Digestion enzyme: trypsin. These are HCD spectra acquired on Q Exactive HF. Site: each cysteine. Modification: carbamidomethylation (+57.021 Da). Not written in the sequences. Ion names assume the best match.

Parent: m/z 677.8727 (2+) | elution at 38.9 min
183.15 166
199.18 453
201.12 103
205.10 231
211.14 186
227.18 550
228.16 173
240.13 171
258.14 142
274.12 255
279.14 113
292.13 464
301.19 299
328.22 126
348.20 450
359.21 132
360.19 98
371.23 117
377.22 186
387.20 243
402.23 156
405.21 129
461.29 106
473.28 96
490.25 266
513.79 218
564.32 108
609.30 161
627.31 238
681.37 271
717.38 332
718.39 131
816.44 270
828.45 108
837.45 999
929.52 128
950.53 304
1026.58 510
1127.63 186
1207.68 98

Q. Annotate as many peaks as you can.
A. 490.25 [y5+] | 627.31 [y6+ +H] | 837.45 [y8+ +PI] | 950.53 [y9+ +L] | 1207.68 [y12+ +GSL] | 205.10 [b2+ +FG] | 292.13 [b3+ +S] | 405.21 [b4+ +L] | 609.30 [y6-H2O+] | 274.12 [b3-H2O+] | 387.20 [b4-H2O+] | 377.22 [a4+] | 240.13 [internal-GSL-H2O] | 258.14 [internal-GSL] | 348.20 [internal-PIH] | 371.23 [internal-GSLL] | 461.29 [internal-LPIH]

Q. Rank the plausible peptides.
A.
1) FGSLLPIHPVTSS - secure, 99%
Probable co-eluting peptide: ILTPLVSLDTPGK, 2+, precursor 677.40. Ions: 227.18 [b2+] | 301.19 [y3+] | 328.22 [b3+] | 402.23 [y4+] | 717.38 [y7+] | 816.44 [y8+] | 1026.58 [y10+] | 1127.63 [y11+]